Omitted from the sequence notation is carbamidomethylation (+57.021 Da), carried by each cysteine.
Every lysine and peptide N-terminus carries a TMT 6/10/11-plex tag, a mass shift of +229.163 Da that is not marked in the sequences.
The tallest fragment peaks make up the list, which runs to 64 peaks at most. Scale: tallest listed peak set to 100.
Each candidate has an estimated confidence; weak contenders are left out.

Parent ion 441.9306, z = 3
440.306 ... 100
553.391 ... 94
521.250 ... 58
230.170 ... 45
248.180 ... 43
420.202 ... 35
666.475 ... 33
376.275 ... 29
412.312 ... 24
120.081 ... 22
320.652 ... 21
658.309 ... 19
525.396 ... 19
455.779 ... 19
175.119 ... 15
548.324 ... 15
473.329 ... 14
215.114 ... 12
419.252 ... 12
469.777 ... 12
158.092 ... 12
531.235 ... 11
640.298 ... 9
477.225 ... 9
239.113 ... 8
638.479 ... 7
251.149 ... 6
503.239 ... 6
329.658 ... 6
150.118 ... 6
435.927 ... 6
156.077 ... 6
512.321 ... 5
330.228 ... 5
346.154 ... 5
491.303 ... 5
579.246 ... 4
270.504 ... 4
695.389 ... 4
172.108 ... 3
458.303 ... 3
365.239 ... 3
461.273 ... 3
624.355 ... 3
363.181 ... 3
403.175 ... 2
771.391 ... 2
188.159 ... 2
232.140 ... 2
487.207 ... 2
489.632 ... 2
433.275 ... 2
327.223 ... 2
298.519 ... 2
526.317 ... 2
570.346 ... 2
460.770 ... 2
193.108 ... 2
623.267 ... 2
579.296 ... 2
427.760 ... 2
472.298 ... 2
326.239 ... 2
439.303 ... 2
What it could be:
- PLLLHTGMGR (high)
Mods: only the fixed ones
Calculated monoisotopic mass: 1322.7696 Da
Precursor mass error: +0.3 ppm
Explained intensity: 68%
Bond coverage: 9 of 9
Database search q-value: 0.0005
Protein: NIF3-like protein 1 (NIF3L1, Q9GZT8)
Species: Homo sapiens
Residues whose order the peaks leave open: none
Labelled peaks: 440.306 [b2] | 553.391 [b3] | 521.250 [y5] | 230.170 [whole tag] | 420.202 [y4] | 666.475 [b4] | 412.312 [a2] | 320.652 [y6-H2O++] | 658.309 [y6] | 525.396 [a3] | 175.119 [y1] | 215.114 [y2-NH3] | 158.092 [y1-NH3] | 640.298 [y6-H2O] | 239.113 [int(HT)] | 638.479 [a4] | 251.149 [int(LH)] | 503.239 [y5-H2O] | 329.658 [y6++] | 435.927 [precursor-H2O+++] | 346.154 [y3-NH3] | 363.181 [y3] | 403.175 [y4-NH3] | 771.391 [y7] | 232.140 [y2] | 327.223 [b1] | 472.298 [b7-H2O++]

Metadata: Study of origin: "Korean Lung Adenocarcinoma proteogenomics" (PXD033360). organism=Homo sapiens. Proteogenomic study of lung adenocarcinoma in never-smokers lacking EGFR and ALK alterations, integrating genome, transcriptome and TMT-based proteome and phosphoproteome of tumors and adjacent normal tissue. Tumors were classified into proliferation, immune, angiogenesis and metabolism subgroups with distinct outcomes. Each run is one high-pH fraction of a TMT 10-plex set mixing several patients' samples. Conditions of this sample: material: lung tissue; clinical group: never-smoker lung adenocarcinoma without EGFR or ALK alteration; extract: tryptic peptides, high-pH reversed-phase fraction, global proteome; fraction: 8. Proteolytic enzyme: trypsin. Fragment spectra were generated by HCD and measured on Q Exactive.